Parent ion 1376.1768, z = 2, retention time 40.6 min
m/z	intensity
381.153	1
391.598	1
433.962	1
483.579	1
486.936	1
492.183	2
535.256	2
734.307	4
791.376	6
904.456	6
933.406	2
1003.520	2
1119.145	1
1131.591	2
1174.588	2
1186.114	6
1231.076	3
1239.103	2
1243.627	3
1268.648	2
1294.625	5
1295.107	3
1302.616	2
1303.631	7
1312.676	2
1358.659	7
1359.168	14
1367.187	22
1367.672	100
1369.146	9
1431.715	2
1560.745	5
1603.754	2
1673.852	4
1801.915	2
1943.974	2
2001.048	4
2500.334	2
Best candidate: QHDQLEAQKLEYHQVIQQMEQK (prob. 99%)
Elemental formula: C118H187N35O39S
Mass error: -2.0 ppm
Matched intensity: 81%
Backbone bonds with an ion: 15 of 21
Protein: Nucleobindin-2 (NUCB2, P80303)
Protein's organism: Homo sapiens
Measured neutral mass: 2750.339 Da
Ion assignments: {"1367.672": "parent-NH3²⁺", "1367.187": "parent-H2O²⁺", "1303.631": "b11-NH3", "1186.114": "y19²⁺", "791.376": "y6", "904.456": "y7", "1294.625": "b21-NH3²⁺", "1560.745": "y12", "734.307": "b6-NH3", "1673.852": "y13", "2001.048": "y16", "1243.627": "y20²⁺", "492.183": "b4-NH3", "1268.648": "y10", "535.256": "y4", "1431.715": "y11", "1943.974": "b16-NH3", "1174.588": "b19²⁺", "933.406": "b8-NH3", "1603.754": "b13-NH3", "1003.520": "y8", "1801.915": "y14", "1239.103": "b20²⁺", "1131.591": "y9", "381.153": "b3"}

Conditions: Material from Homo sapiens was analysed. The proteins underwent trypsin digestion. The method of fragmentation was HCD.